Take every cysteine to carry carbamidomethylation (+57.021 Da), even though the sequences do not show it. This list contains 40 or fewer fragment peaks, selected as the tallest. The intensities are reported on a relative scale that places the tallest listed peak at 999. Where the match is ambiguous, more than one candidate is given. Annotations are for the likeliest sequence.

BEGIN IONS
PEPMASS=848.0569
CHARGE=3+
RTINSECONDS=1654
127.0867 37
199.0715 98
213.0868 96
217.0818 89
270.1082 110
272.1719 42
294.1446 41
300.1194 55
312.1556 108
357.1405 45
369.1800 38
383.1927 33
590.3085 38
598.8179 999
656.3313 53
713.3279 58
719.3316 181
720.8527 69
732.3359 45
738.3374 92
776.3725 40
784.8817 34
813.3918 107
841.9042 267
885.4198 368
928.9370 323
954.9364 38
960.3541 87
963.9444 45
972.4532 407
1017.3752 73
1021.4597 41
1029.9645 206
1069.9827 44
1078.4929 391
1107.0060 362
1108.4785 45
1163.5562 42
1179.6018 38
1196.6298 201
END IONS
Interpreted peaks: y2 +PR at 272.1719, y10 at 1196.6298, y10(2+) at 598.8179, y11(2+) +D at 656.3313, y12(2+) +E at 720.8527, y13(2+) +Q at 784.8817, y14(2+) +G at 813.3918, y15(2+) +G at 841.9042, y16(2+) +S at 885.4198, y17(2+) +S at 928.9370, y18(2+) +S at 972.4532, y19(2+) +D at 1029.9645, y20(2+) +P at 1078.4929, y21(2+) +G at 1107.0060, y21(3+) at 738.3374, b2 +ES at 217.0818, y10-17 at 1179.6018, y10-17(2+) at 590.3085, y13-17(2+) at 776.3725, y18-17(2+) at 963.9444, y19-17(2+) at 1021.4597, y20-17(2+) at 1069.9827, b2-18 at 199.0715, b3-18 at 312.1556, b4-18 at 369.1800, PD internal at 213.0868, GPD internal at 270.1082, PDS internal at 300.1194, GPDS internal at 357.1405, LGPD internal at 383.1927
Top hit: ESLGPDSSSGGQEDPASQQWARPR (confidence 99%)
Modified residues: none | Calculated mass: 2541.1480 Da

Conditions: Sample conditions: run type: standard. Fragmented using HCD. The peptides are synthetic standards.